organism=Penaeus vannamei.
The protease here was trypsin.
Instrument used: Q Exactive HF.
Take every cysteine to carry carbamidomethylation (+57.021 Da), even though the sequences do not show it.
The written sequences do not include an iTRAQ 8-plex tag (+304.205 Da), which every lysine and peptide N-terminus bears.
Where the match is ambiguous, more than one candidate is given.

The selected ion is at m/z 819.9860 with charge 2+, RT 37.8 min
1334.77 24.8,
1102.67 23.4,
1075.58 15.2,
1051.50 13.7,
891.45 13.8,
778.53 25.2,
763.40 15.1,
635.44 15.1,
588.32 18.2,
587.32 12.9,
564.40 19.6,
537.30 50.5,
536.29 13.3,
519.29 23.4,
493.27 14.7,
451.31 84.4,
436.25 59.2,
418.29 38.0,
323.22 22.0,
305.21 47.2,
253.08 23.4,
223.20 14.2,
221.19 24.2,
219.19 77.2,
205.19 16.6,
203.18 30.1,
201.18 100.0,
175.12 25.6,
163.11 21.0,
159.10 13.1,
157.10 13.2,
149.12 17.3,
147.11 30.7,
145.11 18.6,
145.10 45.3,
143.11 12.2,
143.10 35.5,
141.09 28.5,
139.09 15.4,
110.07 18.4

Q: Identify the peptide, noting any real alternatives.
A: MTPEQLAIK (confidence 99%)

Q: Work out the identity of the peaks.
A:
b1+: 436.25
y1+: 451.31
b2-H2O+: 519.29
b2+: 537.30
y2+: 564.40
y3+: 635.44
b4+: 763.40
b5+: 891.45
b7+: 1075.58
y7+: 1102.67

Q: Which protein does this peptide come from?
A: 26S proteasome non-ATPase regulatory subunit 14 (C7M84_023808, A0A3R7NBY5), residues 266 to 274.

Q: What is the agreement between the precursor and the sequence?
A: Against the calculated m/z of 819.9891, the error is -3.7 ppm.